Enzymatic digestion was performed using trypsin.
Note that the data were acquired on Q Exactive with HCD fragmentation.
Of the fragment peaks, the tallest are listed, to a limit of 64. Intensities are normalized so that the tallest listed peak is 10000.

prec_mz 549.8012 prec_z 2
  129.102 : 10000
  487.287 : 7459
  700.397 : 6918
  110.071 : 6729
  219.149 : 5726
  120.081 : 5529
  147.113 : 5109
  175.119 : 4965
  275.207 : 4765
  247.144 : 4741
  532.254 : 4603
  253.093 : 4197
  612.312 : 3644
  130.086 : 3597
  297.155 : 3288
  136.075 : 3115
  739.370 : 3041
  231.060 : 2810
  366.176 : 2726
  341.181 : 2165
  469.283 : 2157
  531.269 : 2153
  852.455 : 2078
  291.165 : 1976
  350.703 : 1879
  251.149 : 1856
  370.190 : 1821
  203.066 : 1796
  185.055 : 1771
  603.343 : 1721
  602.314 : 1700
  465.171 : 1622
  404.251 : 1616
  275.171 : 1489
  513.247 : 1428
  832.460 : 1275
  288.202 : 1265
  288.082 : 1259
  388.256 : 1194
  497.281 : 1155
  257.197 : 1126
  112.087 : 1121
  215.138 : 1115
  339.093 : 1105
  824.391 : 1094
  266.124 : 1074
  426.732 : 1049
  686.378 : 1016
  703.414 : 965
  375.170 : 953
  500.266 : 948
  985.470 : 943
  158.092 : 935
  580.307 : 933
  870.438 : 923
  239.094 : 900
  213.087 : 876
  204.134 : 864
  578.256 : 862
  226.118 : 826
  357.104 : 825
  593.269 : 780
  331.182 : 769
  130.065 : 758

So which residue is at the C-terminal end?
The residue is lysine (K).

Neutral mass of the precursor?
1097.588 Da, the result of (m/z minus 1.00728) times 2.

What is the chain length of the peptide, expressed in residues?
9 residues.

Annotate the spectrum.
147.11 = y1+, 275.21 = y2+, 487.29 = y4+, 602.31 = y5+, 739.37 = y6+, 370.19 = y6++, 852.46 = y7+, 426.73 = y7++, 500.27 = y8++, 247.14 = b2+, 497.28 = b4+, 612.31 = b5+, 824.39 = b7+, 129.10 = y1-H2O+, 130.09 = y1-NH3+, 257.20 = y2-H2O+, 219.15 = a2+, 213.09 = internal DP, 251.15 = internal LH, 253.09 = internal HD, 341.18 = internal PDK, 366.18 = internal LHD, 465.17 = internal HDPD, 513.25 = internal FLHD, 110.07 = imm(H), 120.08 = imm(F)

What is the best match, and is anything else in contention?
  VFLHDPDKK - high

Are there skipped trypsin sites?
Yes, 1: after K8.